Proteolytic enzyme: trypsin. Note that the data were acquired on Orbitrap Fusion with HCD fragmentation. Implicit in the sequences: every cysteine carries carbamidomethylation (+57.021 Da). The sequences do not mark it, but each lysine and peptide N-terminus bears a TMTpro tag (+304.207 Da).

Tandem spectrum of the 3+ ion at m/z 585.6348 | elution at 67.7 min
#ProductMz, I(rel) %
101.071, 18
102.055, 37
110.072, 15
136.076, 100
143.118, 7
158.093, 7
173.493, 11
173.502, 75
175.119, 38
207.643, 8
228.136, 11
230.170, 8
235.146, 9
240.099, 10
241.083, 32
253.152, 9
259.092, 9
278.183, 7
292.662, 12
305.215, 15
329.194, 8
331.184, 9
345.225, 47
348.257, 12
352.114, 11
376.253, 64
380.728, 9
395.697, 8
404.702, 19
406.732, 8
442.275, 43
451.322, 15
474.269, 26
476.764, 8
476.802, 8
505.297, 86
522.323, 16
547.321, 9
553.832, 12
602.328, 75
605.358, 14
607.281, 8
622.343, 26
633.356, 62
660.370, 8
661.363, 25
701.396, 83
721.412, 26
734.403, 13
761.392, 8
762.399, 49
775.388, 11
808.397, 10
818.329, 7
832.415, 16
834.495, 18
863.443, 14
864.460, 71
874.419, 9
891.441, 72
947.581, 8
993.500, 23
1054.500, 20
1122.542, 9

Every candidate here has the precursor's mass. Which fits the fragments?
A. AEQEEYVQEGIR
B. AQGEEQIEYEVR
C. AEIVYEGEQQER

Pick A, AEQEEYVQEGIR. Ion matches (b and y): 14 for A, 2 for B and 3 for C.

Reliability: 99%
Peak labels:
* 101.07 = imm(Q)
* 102.06 = imm(E)
* 136.08 = imm(Y)
* 158.09 = y1-NH3
* 175.12 = y1
* 228.14 = int(VQ)
* 241.08 = int(EE-H2O)
* 259.09 = int(EE)
* 292.66 = y5-H2O++
* 305.22 = cleaved tag
* 345.23 = y3
* 348.26 = a1
* 376.25 = b1
* 474.27 = y4
* 505.30 = b2
* 602.33 = y5
* 605.36 = a3
* 633.36 = b3
* 701.40 = y6
* 734.40 = a4
* 762.40 = b4
* 863.44 = a5
* 864.46 = y7
* 874.42 = b5-NH3
* 891.44 = b5
* 993.50 = y8
* 1054.50 = b6
* 1122.54 = y9